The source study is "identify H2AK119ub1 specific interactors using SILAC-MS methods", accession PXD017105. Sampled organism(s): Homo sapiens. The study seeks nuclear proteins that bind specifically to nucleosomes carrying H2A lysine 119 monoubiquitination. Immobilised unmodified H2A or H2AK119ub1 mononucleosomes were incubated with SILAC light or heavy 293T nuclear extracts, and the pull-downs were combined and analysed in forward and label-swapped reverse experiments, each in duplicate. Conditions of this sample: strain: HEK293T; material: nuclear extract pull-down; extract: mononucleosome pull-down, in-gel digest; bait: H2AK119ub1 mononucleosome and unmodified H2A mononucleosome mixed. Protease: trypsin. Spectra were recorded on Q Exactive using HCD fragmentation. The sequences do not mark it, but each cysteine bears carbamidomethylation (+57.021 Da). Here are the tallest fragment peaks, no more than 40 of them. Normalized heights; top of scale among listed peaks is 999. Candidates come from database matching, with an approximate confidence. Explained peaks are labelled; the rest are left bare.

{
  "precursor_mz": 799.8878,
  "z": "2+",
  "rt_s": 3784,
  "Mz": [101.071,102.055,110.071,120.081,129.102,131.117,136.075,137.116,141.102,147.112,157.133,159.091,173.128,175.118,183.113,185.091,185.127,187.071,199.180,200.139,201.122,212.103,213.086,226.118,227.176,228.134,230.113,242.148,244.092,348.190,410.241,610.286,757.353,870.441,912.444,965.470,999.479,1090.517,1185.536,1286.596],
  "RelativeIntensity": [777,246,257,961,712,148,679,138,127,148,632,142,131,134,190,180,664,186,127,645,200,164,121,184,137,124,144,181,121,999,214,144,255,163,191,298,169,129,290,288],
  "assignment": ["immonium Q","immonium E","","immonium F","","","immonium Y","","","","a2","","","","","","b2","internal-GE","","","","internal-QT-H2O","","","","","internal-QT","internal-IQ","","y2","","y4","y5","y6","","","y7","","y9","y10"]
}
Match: AIQTGEELFFDYR(+10.01) (prob. 99%)
PTMs: a heavy SILAC label on R13 | Formula: C67[13C]6H105N13[15N]4O23 | Monoisotopic mass: 1597.7652 Da | Error: -2.6 ppm | Intensity explained: 59% | Bond coverage: 8 of 12 | Protein match: Histone-lysine N-methyltransferase EZH2 (EZH2, Q15910) | Precursor neutral mass: 1597.761 Da